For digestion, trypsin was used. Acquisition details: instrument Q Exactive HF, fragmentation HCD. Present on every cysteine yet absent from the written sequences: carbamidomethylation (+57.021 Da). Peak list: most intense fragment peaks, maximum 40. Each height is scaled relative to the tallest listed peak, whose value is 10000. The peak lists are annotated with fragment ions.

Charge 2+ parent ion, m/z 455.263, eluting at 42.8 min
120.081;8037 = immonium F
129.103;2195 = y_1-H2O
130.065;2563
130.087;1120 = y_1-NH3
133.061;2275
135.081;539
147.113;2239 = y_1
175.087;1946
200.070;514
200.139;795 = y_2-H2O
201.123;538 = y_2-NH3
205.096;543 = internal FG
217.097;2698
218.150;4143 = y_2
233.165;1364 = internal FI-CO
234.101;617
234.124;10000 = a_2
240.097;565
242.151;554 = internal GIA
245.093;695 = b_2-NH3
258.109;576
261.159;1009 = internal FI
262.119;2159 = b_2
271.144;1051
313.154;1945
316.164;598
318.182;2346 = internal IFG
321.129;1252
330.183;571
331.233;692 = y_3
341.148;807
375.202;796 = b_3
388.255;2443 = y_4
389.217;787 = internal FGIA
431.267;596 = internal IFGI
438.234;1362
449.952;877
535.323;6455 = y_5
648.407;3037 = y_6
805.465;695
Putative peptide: NFIFGIAK (prob. 99%)
Mods: none | Elemental formula: C45H68N10O10 | Monoisotopic mass: 908.5120 Da | Share of listed intensity explained: 71% | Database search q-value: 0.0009 | Observed mass: 908.511 Da | Order not fixed by the main ion series: N1-F2